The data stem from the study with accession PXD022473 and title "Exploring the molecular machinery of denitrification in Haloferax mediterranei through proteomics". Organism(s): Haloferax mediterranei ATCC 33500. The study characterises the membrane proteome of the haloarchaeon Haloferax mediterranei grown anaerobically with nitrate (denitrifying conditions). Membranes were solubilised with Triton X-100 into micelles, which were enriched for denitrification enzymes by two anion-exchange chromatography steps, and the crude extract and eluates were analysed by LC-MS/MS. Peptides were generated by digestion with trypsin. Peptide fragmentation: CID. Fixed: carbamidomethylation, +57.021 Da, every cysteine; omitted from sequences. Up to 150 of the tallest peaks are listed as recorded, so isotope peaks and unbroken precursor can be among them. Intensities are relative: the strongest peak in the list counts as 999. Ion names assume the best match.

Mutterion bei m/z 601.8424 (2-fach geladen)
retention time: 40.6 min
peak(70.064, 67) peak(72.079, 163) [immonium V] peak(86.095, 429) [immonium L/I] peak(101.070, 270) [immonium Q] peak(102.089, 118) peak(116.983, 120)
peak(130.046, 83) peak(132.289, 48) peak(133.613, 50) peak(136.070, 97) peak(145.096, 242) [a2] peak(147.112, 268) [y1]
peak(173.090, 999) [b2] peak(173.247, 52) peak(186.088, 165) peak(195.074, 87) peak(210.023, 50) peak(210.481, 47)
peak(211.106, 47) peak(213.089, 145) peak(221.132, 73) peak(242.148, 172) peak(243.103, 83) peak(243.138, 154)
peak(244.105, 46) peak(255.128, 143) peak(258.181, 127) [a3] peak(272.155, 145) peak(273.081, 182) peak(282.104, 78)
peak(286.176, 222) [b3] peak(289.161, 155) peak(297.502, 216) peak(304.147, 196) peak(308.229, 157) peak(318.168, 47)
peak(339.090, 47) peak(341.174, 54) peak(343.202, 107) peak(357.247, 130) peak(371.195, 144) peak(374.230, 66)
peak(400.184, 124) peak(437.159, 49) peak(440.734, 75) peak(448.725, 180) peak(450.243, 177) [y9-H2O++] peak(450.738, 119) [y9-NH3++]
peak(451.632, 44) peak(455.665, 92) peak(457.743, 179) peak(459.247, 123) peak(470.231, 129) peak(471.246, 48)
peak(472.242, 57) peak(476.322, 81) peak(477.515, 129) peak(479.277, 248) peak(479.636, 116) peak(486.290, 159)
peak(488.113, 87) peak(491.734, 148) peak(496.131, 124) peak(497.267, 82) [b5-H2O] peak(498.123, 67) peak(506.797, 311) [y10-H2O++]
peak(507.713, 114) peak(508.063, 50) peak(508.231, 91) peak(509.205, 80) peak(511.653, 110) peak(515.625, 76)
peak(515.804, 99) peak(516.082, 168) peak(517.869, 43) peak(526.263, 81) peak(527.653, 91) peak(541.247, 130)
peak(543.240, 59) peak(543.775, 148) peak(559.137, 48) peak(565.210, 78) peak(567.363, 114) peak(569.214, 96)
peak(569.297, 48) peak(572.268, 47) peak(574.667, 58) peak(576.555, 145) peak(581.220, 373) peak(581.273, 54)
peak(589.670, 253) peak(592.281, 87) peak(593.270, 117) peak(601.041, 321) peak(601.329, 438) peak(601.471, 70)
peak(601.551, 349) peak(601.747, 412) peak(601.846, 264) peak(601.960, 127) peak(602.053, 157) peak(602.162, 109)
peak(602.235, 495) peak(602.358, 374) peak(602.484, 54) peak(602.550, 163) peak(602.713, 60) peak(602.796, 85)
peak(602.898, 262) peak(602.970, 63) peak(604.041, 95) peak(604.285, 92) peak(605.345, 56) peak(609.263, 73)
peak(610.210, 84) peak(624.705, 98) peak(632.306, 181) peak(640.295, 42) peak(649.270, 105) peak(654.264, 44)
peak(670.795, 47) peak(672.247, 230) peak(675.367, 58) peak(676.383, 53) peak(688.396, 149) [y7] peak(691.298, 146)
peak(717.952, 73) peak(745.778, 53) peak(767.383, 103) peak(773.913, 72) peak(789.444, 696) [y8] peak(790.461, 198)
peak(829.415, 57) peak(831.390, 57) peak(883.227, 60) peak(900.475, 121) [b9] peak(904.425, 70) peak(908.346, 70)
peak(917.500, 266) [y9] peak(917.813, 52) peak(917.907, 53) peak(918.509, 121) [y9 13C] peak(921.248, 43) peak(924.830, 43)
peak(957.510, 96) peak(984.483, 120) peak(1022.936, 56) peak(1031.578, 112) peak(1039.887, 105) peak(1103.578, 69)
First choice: TAIQTSLNAGVK 0.99
Modified residues: none; Elemental formula: C51H91N15O18; Calculated mass: 1201.6667 Da; Precursor mass error: +3.0 ppm; Matched intensity: 24%; Bond coverage: 6 of 11; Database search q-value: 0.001; Protein match: Bifunctional protein GlmU (rffH1, I3R6G0); Protein positions: 370-381; Measured neutral mass: 1201.670 Da